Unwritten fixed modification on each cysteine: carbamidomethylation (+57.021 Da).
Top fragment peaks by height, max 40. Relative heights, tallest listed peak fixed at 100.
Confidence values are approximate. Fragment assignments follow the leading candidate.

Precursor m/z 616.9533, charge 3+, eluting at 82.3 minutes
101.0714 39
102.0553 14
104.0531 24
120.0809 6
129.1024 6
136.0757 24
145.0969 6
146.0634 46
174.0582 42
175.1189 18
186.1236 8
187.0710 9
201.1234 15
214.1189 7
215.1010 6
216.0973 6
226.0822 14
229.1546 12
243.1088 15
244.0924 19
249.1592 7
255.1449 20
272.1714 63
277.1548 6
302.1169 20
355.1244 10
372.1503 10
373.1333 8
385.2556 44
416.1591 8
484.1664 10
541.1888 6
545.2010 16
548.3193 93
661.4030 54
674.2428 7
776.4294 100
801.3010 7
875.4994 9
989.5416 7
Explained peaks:
mz,ion
175.1189,y1
272.1714,y2
385.2556,y3
548.3193,y4
661.4030,y5
776.4294,y6
875.4994,y7
989.5416,y8
174.0582,b1
302.1169,b2
416.1591,b3
545.2010,b4
674.2428,b5
255.1449,y2-NH3
146.0634,a1
186.1236,int(NV-CO)
187.0710,int(EG)
214.1189,int(NV)
215.1010,int(VD)
216.0973,int(NE-CO)
226.0822,int(NE-H2O)
243.1088,int(QN)
244.0924,int(NE)
249.1592,int(LY-CO)
277.1548,int(LY)
355.1244,int(NEE-H2O)
372.1503,int(QNE)
373.1333,int(NEE)
101.0714,imm Q
102.0553,imm E
104.0531,imm M
136.0757,imm Y
Best candidate: [Acetyl]-MQNEEGENVDLYIPR 0.99
Calculated monoisotopic mass: 1847.8360 Da | Precursor mass error: +1.1 ppm | Bonds covered: 13 of 14 | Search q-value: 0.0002

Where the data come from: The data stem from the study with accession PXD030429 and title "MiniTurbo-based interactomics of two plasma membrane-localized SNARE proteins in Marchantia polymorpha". Species: Marchantia polymorpha. Digestion enzyme: trypsin. Fragmentation by HCD; spectra measured on Q Exactive.